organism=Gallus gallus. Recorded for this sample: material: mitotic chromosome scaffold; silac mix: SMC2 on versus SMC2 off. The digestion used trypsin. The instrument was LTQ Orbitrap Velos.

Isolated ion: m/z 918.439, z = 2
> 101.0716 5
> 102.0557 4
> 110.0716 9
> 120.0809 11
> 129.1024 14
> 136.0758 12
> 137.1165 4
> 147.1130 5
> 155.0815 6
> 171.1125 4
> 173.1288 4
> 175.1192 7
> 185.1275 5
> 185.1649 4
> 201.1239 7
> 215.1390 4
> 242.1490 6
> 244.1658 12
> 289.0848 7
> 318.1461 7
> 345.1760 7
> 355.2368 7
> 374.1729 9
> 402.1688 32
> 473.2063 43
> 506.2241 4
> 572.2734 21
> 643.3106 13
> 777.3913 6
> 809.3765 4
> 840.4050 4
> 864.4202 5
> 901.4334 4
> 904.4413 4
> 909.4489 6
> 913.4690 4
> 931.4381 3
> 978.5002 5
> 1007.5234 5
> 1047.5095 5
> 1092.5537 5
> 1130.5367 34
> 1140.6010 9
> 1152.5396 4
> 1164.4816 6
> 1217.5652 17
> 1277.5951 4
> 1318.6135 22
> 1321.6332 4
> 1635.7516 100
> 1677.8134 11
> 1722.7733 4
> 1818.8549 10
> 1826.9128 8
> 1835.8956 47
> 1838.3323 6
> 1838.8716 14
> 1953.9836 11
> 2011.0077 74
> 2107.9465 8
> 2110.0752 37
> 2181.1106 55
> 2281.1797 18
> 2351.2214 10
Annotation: 185.1275 (y(1) +R(+10)) | 242.1490 (y(2) +G) | 355.2368 (y(3) +I) | 904.4413 (y(8)) | 1130.5367 (y(10) +PE) | 1217.5652 (y(11) +S) | 1318.6135 (y(12) +T) | 1635.7516 (y(15) +PGY) | 1722.7733 (y(16) +S) | 201.1239 (b(2) +LS) | 809.3765 (y(15)-H2O^2) | 173.1288 (a(2)) | 318.1461 (internal-PGY) | 506.2241 (internal-PGYTS) | 102.0557 (immonium E) | 120.0809 (immonium F) | 136.0758 (immonium Y)
Sequence: LSPGYTSPEDFTADIGR(+10)
Probability correct: 99%
PTMs: a heavy SILAC label on R17
Formula: C74[13C]6H120N16[15N]4O29
Calculated monoisotopic mass: 1834.8613 Da
Bond coverage: 9 of 16
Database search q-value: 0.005
Source protein: Tripartite motif-containing protein 28 (M9NCD4)
Organism: Gallus gallus
Precursor neutral mass: 1834.863 Da
Stretches of unproven order: P3-Y5, P8-E9, D10-D14